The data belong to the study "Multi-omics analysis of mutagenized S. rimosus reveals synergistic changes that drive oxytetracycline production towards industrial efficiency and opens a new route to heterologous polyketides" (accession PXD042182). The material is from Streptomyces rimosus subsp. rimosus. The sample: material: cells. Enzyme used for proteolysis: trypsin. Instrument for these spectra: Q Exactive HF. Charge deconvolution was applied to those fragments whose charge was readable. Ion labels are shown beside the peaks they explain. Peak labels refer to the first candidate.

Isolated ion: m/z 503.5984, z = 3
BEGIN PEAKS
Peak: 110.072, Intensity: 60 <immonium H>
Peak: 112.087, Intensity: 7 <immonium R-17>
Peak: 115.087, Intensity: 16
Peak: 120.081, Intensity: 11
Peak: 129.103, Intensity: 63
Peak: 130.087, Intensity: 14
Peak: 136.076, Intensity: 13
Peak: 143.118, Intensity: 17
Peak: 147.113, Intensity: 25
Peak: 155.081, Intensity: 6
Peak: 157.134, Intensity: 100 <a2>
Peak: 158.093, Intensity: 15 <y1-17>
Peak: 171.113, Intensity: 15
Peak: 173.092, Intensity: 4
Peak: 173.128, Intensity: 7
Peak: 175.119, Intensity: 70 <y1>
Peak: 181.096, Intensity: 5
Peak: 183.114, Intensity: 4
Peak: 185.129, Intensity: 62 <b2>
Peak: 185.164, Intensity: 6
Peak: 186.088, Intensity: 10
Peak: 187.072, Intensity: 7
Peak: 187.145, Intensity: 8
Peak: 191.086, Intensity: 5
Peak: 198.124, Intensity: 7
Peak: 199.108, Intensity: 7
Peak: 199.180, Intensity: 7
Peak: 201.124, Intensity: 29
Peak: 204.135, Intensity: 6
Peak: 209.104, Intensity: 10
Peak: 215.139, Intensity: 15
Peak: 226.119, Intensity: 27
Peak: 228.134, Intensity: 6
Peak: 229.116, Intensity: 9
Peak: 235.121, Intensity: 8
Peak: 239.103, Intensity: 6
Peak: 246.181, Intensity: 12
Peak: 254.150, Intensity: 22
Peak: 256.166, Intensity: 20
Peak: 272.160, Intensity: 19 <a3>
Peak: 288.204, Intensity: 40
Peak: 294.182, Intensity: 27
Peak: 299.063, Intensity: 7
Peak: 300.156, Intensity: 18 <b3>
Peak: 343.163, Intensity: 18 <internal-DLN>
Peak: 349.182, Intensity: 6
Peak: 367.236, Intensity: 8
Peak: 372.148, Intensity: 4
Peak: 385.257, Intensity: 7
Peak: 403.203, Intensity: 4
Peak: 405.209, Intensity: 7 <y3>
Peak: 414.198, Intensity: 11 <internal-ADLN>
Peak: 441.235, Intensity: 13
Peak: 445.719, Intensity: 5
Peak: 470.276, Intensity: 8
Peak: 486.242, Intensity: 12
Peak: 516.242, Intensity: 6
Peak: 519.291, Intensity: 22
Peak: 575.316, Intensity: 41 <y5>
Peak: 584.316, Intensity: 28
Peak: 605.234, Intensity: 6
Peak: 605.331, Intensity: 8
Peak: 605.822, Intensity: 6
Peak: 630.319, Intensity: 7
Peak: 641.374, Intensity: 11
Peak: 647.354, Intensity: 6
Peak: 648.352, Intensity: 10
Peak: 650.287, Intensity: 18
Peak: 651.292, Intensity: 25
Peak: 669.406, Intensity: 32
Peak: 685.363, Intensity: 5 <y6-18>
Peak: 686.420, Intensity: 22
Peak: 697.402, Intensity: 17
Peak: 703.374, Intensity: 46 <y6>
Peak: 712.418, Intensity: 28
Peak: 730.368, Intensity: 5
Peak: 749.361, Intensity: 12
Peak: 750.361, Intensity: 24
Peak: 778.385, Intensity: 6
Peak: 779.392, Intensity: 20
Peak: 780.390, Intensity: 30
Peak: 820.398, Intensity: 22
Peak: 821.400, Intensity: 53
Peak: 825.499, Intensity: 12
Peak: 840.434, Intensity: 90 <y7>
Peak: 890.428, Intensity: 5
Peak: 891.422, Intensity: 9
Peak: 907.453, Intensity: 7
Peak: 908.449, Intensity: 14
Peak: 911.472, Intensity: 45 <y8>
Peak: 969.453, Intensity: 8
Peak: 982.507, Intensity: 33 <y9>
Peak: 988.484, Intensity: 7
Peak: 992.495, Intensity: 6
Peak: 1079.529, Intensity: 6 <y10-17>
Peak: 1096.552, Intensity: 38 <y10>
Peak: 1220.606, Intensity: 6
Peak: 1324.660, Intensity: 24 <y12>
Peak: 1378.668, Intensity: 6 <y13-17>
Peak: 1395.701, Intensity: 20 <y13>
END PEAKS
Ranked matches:
1. LADLNAAHQGLTER | very high
Modifications: none | Elemental formula: C63H105N21O22 | Explained intensity: 41% | Bonds covered: 11 of 13 | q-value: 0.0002 | Species: Streptomyces rimosus | Measured neutral mass: 1507.773 Da | Stretches of unproven order: G10-L11, T12-E13